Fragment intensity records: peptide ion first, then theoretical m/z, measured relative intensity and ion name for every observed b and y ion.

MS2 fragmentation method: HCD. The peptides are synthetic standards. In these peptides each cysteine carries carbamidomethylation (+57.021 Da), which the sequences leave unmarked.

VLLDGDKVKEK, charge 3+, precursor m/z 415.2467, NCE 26
- [147.113, 3] <y1>
- [213.160, 13] <b2>
- [276.155, 2] <y2>
- [316.211, 1] <y5++>
- [402.235, 13] <y7++>
- [404.250, 2] <y3>
- [459.748, 18] <y8++>
- [498.292, 1] <b5>
- [503.319, 2] <y4>
- [516.290, 100] <y9++>
- [572.832, 53] <y10++>
- [631.414, 2] <y5>
- [803.462, 4] <y7>
- [918.489, 7] <y8>

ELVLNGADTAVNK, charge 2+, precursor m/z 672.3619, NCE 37
- [147.113, 6] <y1>
- [243.134, 100] <b2>
- [261.156, 32] <y2>
- [342.202, 20] <b3>
- [360.224, 18] <y3>
- [431.261, 13] <y4>
- [532.309, 18] <y5>
- [647.336, 11] <y6>
- [718.373, 4] <y7>
- [775.394, 19] <y8>
- [889.437, 20] <y9>
- [1002.521, 14] <y10>
- [1101.590, 3] <y11>

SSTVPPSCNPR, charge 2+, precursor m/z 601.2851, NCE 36
- [175.119, 3] <y1>
- [272.172, 4] <y2>
- [276.119, 5] <b3>
- [365.669, 13] <y6++>
- [375.187, 2] <b4>
- [414.195, 37] <y7++>
- [546.245, 2] <y4>
- [633.277, 6] <y5>
- [730.330, 24] <y6>
- [827.383, 100] <y7>
- [926.451, 2] <y8>

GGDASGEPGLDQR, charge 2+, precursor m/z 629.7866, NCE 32
- [115.050, 3] <b2>
- [175.119, 7] <y1>
- [230.077, 26] <b3>
- [301.114, 8] <b4>
- [303.178, 34] <y2>
- [343.185, 9] <y6++>
- [388.146, 5] <b5>
- [418.204, 4] <y3>
- [574.210, 3] <b7>
- [588.310, 3] <y5>
- [685.363, 100] <y6>
- [728.285, 2] <b9>
- [814.405, 6] <y7>
- [871.427, 31] <y8>
- [958.459, 30] <y9>
- [1029.496, 3] <y10>

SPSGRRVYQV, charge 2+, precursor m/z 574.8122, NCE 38
- [118.086, 18] <y1>
- [185.092, 100] <b2>
- [246.145, 40] <y2>
- [272.124, 20] <b3>
- [321.178, 58] <b6++>
- [370.712, 31] <b7++>
- [452.243, 64] <b8++>
- [516.273, 58] <b9++>
- [531.296, 44] <y9++>
- [664.378, 24] <y5>
- [964.532, 16] <y8>

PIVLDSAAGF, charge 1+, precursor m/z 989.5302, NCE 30
- [211.144, 81] <b2>
- [294.145, 6] <y3>
- [310.213, 100] <b3>
- [423.297, 27] <b4>
- [538.324, 49] <b5>
- [625.356, 17] <b6>
- [696.393, 18] <b7>
- [767.430, 8] <b8>

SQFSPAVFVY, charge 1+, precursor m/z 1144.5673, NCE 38
- [182.081, 2] <y1>
- [216.098, 100] <b2>
- [281.150, 5] <y2>
- [363.166, 35] <b3>
- [450.198, 11] <b4>
- [547.251, 3] <b5>
- [618.288, 4] <b6>
- [717.357, 3] <b7>

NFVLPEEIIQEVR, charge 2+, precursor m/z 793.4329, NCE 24
- [175.119, 2] <y1>
- [262.119, 37] <b2>
- [274.187, 2] <y2>
- [361.187, 100] <b3>
- [403.230, 2] <y3>
- [474.271, 22] <b4>
- [531.289, 3] <y4>
- [556.801, 19] <y9++>
- [613.343, 12] <y10++>
- [644.373, 3] <y5>
- [757.457, 2] <y6>
- [886.499, 2] <y7>
- [1015.542, 2] <y8>
- [1112.595, 97] <y9>
- [1225.679, 26] <y10>
- [1324.747, 10] <y11>

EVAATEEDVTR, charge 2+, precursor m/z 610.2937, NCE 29
- [175.119, 5] <y1>
- [229.118, 33] <b2>
- [276.167, 8] <y2>
- [300.155, 17] <b3>
- [371.193, 4] <b4>
- [375.235, 13] <y3>
- [425.201, 9] <y7++>
- [460.720, 3] <y8++>
- [490.262, 16] <y4>
- [601.283, 5] <b6>
- [619.305, 35] <y5>
- [730.325, 5] <b7>
- [748.347, 51] <y6>
- [849.395, 100] <y7>
- [920.432, 56] <y8>
- [991.469, 96] <y9>

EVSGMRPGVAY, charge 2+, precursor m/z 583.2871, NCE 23
- [182.081, 91] <y1>
- [229.118, 47] <b2>
- [253.118, 72] <y2>
- [316.150, 5] <b3>
- [352.187, 1] <y3>
- [373.172, 1] <b4>
- [379.187, 2] <b7++>
- [425.716, 1] <y8++>
- [457.232, 5] <b9++>
- [469.232, 18] <y9++>
- [492.750, 24] <b10++>
- [504.212, 2] <b5>
- [506.261, 37] <y5>
- [518.766, 3] <y10++>
- [660.313, 16] <b6>
- [662.362, 23] <y6>
- [793.403, 7] <y7>
- [814.388, 1] <b8>
- [850.424, 19] <y8>
- [913.456, 20] <b9>
- [937.456, 100] <y9>
- [984.493, 17] <b10>

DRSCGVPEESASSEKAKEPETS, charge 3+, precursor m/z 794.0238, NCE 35
- [106.050, 4] <y1>
- [207.098, 15] <y2>
- [272.135, 3] <b2>
- [288.613, 3] <b5++>
- [336.140, 2] <y3>
- [386.674, 7] <b7++>
- [433.193, 20] <y4>
- [509.756, 1] <y9++>
- [515.717, 3] <b9++>
- [519.198, 2] <b4>
- [553.272, 2] <y10++>
- [559.233, 4] <b10++>
- [562.235, 2] <y5>
- [576.219, 18] <b5>
- [596.788, 5] <y11++>
- [632.307, 3] <y12++>
- [675.288, 100] <b6>
- [675.823, 3] <y13++>
- [690.330, 5] <y6>
- [740.344, 3] <y14++>
- [761.368, 8] <y7>
- [845.870, 7] <b16++>
- [853.392, 6] <y16++>
- [889.463, 5] <y8>
- [901.383, 17] <b8>
- [909.918, 4] <b17++>
- [974.439, 9] <b18++>
- [1018.505, 2] <y9>
- [1030.426, 9] <b9>
- [1105.537, 4] <y10>
- [1117.458, 4] <b10>
- [1188.495, 4] <b11>
- [1192.569, 5] <y11>
- [1275.527, 2] <b12>

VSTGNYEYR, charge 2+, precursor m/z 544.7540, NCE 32
- [175.119, 15] <y1>
- [187.108, 35] <b2>
- [315.648, 1] <y4++>
- [338.182, 43] <y2>
- [372.669, 2] <y5++>
- [451.704, 10] <y7++>
- [467.225, 29] <y3>
- [495.220, 2] <y8++>
- [630.288, 39] <y4>
- [744.331, 29] <y5>
- [801.353, 83] <y6>
- [902.400, 100] <y7>
- [989.432, 85] <y8>